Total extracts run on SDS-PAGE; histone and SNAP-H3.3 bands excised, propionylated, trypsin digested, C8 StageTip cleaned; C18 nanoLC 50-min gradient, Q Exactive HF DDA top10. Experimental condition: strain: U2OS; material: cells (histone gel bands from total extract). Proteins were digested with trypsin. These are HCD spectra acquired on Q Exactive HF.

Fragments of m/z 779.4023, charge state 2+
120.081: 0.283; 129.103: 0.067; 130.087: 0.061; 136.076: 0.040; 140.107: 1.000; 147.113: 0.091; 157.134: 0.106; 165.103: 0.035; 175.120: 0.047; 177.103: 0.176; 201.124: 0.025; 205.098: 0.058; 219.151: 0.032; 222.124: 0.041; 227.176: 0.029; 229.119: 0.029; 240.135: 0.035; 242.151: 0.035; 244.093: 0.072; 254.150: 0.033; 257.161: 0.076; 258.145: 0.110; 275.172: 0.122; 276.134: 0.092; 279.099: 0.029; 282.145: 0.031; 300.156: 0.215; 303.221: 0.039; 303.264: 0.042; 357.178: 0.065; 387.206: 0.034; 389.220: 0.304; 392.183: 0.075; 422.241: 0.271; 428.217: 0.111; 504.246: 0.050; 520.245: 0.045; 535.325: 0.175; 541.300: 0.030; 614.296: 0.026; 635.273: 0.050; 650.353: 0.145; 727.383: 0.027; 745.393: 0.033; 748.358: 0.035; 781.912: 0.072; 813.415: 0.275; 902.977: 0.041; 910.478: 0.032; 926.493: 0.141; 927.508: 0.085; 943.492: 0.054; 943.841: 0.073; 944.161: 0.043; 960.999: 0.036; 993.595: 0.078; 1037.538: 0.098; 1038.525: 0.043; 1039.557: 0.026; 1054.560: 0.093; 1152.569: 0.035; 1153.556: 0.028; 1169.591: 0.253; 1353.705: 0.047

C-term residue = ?
Lysine, symbol K.

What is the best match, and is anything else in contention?
GFK(prop)DQIYDIFQK - fairly confident, 90%

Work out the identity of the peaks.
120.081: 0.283 immonium F; 129.103: 0.067 y1-H2O; 130.087: 0.061 y1-NH3; 136.076: 0.040 immonium Y; 140.107: 1.000 unknown; 147.113: 0.091 y1; 157.134: 0.106 unknown; 165.103: 0.035 unknown; 175.120: 0.047 unknown; 177.103: 0.176 a2; 201.124: 0.025 int(DI-CO); 205.098: 0.058 b2; 219.151: 0.032 unknown; 222.124: 0.041 unknown; 227.176: 0.029 unknown; 229.119: 0.029 int(DI); 240.135: 0.035 unknown; 242.151: 0.035 int(QI); 244.093: 0.072 int(DQ); 254.150: 0.033 unknown; 257.161: 0.076 y2-H2O; 258.145: 0.110 y2-NH3; 275.172: 0.122 y2; 276.134: 0.092 int(FQ); 279.099: 0.029 int(YD); 282.145: 0.031 unknown; 300.156: 0.215 int(K(prop)D); 303.221: 0.039 unknown; 303.264: 0.042 unknown; 357.178: 0.065 int(DQI); 387.206: 0.034 unknown; 389.220: 0.304 b3; 392.183: 0.075 int(IYD); 422.241: 0.271 y3; 428.217: 0.111 int(K(prop)DQ); 504.246: 0.050 b4; 520.245: 0.045 int(DQIY); 535.325: 0.175 y4; 541.300: 0.030 int(K(prop)DQI); 614.296: 0.026 b5-H2O; 635.273: 0.050 unknown; 650.353: 0.145 y5; 727.383: 0.027 b6-H2O; 745.393: 0.033 b6; 748.358: 0.035 unknown; 781.912: 0.072 unknown; 813.415: 0.275 y6; 902.977: 0.041 unknown; 910.478: 0.032 unknown; 926.493: 0.141 y7; 927.508: 0.085 unknown; 943.492: 0.054 unknown; 943.841: 0.073 unknown; 944.161: 0.043 unknown; 960.999: 0.036 unknown; 993.595: 0.078 unknown; 1037.538: 0.098 y8-NH3; 1038.525: 0.043 unknown; 1039.557: 0.026 unknown; 1054.560: 0.093 y8; 1152.569: 0.035 y9-NH3; 1153.556: 0.028 unknown; 1169.591: 0.253 y9; 1353.705: 0.047 y10